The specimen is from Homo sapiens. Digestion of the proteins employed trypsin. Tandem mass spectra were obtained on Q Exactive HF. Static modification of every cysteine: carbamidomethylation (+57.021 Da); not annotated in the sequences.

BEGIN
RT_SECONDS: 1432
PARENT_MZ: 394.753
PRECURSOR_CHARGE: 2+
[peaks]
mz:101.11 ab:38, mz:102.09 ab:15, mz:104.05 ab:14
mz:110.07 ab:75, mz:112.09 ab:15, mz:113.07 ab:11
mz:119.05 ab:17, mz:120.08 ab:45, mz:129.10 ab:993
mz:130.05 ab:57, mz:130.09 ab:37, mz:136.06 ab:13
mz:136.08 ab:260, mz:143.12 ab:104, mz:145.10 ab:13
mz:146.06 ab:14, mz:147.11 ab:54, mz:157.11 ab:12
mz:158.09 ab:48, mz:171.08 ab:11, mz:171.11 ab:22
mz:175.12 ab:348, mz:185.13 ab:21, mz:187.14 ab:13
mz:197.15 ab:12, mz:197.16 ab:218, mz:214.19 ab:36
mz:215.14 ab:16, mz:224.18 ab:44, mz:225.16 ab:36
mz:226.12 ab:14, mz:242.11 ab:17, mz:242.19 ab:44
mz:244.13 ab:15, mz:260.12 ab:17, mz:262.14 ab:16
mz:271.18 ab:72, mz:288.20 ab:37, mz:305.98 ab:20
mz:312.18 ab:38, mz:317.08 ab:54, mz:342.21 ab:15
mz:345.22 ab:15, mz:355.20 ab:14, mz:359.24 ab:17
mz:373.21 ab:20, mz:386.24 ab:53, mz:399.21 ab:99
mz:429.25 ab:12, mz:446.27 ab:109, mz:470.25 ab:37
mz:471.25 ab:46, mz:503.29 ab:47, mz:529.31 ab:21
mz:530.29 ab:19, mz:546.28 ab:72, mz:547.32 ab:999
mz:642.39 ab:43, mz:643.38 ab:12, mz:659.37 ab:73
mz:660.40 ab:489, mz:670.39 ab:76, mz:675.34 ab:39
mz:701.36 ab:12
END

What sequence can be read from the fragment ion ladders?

Precursor m/z = 394.753, charge = 2+, neutral mass = 787.491 Da.

The y series goes from the C-terminus, and its starting value is water plus a proton (19.018):
y1 175.12: +156.10 = R
y2 288.20: +113.08 = L/I
y3 359.24: +71.04 = A
y4 446.27: +87.03 = S
y5 547.32: +101.05 = T
y6 660.40: +113.08 = L/I
Step from the final y ion to the whole peptide (MH+): 128.10 = K

Peptide match KITSALR; calc. mass 787.492 Da. Caveat: nothing in these steps tells L from I.

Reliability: confident
Annotated peaks:
175.12 y1 +R
288.20 y2 +L
359.24 y3 +A
446.27 y4 +S
547.32 y5 +T
660.40 y6 +I
242.19 b2 +KI
157.11 y1-H2O
158.09 y1-NH3
271.18 y2-NH3
342.21 y3-NH3
429.25 y4-NH3
529.31 y5-H2O
530.29 y5-NH3
642.39 y6-H2O
643.38 y6-NH3
224.18 b2-H2O
225.16 b2-NH3
101.11 a1
214.19 a2
386.24 precursor-NH3++
185.13 internal AL
187.14 internal IT-CO
215.14 internal IT
242.11 internal TSA-H2O
260.12 internal TSA
373.21 internal ITSA
112.09 R-NH3 immonium